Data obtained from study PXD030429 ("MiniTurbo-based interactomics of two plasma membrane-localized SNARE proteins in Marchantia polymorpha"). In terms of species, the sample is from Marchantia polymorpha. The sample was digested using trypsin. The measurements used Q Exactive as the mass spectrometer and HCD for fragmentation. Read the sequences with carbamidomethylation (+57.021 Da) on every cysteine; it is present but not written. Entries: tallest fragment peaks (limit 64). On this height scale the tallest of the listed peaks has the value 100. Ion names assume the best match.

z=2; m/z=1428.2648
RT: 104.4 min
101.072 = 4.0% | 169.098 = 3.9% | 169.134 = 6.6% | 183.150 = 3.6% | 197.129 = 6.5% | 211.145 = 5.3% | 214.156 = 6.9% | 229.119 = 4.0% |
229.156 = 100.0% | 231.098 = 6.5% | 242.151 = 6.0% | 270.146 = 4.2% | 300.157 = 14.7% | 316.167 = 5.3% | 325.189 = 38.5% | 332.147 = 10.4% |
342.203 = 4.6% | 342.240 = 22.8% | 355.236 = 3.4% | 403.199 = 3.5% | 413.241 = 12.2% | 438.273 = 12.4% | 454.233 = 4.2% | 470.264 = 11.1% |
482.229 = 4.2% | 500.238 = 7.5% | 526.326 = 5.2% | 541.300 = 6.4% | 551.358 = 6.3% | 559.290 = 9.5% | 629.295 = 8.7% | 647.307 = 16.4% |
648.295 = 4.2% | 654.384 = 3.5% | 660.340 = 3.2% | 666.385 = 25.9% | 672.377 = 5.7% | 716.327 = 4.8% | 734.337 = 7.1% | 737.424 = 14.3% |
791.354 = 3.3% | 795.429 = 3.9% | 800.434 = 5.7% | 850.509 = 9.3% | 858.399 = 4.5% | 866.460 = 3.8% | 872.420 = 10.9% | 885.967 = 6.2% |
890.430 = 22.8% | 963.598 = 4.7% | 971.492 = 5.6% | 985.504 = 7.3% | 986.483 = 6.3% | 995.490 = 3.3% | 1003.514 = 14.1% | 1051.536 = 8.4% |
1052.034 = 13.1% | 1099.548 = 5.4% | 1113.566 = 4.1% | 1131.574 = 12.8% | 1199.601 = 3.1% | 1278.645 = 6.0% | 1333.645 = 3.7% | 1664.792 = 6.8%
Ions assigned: 229.156 y2 +PL; 342.240 y3 +L; 231.098 b2 +TE; 332.147 b3 +T; 500.238 b5 +PA; 647.307 b6 +F; 734.337 b7 +S; 791.354 b8 +G; 890.430 b9 +V; 1003.514 b10 +L; 1131.574 b11 +Q; 1278.645 b12 +F; 1664.792 b15 +EQE; 211.145 y2-H2O; 482.229 b5-H2O; 629.295 b6-H2O; 716.327 b7-H2O; 872.420 b9-H2O; 985.504 b10-H2O; 1113.566 b11-H2O; 169.098 internal-PA; 169.134 internal-PV-CO; 197.129 internal-PV; 214.156 internal-LQ-CO; 229.119 internal-LD; 242.151 internal-LQ; 270.146 internal-TPA; 300.157 internal-LDA; 316.167 internal-PAF; 325.189 internal-PVQ; 342.203 internal-ILD; 355.236 internal-QIL; 403.199 internal-PAFS; 413.241 internal-ILDA; 438.273 internal-PVQI; 454.233 internal-QEPV; 470.264 internal-QILD; 551.358 internal-PVQIL; 559.290 internal-PAFSGV; 666.385 internal-PVQILD; 101.072 Q immonium
Sequences that fit:
* TETPAFSGVLQFEQEPVQILDALLPL 0.99
Mods: none
Formula: C132H207N29O41
Calculated mass: 2854.5004 Da
Matched intensity: 78%
Bond coverage: 13 of 25
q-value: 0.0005
Precursor neutral mass: 2854.515 Da
Cleavage: one end was not made by the enzyme